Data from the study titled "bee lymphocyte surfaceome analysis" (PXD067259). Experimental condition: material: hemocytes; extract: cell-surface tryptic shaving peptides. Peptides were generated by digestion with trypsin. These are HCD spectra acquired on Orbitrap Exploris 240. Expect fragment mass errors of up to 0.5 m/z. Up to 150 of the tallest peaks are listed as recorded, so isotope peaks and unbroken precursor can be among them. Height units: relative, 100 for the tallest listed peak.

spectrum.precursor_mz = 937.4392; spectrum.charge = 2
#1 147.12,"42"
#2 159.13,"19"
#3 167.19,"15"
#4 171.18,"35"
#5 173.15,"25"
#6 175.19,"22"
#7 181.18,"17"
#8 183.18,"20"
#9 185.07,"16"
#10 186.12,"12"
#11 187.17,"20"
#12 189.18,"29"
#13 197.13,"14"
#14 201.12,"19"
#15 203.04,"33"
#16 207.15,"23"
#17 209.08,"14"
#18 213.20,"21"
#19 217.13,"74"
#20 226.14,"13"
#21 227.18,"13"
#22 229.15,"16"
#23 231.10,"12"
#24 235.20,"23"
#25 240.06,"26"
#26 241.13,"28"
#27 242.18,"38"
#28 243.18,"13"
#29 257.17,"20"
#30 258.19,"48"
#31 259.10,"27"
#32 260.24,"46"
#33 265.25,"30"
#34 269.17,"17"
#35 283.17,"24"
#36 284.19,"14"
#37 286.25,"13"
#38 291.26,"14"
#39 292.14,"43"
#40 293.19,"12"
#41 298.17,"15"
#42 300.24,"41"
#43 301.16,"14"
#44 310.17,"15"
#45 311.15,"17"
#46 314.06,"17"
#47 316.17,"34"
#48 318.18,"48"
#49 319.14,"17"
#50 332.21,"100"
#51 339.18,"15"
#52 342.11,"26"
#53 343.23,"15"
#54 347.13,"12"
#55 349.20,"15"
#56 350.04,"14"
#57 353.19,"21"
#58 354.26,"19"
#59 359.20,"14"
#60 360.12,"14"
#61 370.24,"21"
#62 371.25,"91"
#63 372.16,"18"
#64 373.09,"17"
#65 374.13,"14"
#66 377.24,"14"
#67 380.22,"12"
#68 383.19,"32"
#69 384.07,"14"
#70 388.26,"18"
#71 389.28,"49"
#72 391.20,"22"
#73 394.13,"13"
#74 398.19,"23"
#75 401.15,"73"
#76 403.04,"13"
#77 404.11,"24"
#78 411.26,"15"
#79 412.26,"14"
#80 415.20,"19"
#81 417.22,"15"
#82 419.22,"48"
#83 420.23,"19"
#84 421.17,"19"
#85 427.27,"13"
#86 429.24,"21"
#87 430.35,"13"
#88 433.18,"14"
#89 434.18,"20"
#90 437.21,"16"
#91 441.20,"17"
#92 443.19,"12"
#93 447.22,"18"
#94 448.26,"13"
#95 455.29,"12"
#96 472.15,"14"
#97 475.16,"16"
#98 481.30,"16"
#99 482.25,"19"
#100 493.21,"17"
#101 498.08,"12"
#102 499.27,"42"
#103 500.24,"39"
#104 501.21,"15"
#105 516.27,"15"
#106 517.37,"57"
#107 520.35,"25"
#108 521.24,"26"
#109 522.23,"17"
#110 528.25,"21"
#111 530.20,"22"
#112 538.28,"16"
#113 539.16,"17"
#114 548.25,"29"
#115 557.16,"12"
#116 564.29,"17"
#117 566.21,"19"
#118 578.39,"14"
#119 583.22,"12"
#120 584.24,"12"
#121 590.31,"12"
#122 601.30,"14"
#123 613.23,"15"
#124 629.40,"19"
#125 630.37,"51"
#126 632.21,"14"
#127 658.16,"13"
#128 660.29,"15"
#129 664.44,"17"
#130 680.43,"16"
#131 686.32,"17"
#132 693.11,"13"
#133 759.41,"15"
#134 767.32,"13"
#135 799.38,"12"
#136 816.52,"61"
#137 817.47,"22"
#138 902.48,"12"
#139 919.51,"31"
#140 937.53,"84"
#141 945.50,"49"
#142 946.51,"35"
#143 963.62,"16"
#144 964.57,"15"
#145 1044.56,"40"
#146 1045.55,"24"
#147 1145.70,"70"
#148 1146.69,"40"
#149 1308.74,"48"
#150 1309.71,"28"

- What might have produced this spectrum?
    TDDSFYTVEGEIQELK (99%)

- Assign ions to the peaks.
  147.12 → y1
260.24 → y2
389.28 → y3
517.37 → y4
630.37 → y5
759.41 → y6
816.52 → y7
945.50 → y8
1044.56 → y9
1145.70 → y10
1308.74 → y11
217.13 → b2
332.21 → b3
419.22 → b4
566.21 → b5
242.18 → y2-H2O
314.06 → b3-H2O
401.15 → b4-H2O
548.25 → b5-H2O
189.18 → a2
391.20 → a4
538.28 → a5
817.47 → y7 iso1
946.51 → y8 iso1
1045.55 → y9 iso1
1146.69 → y10 iso1
1309.71 → y11 iso1

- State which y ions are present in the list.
  y1, y2, y3, y4, y5, y6, y7, y8, y9, y10 and y11.

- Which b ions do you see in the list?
  b2, b3, b4 and b5.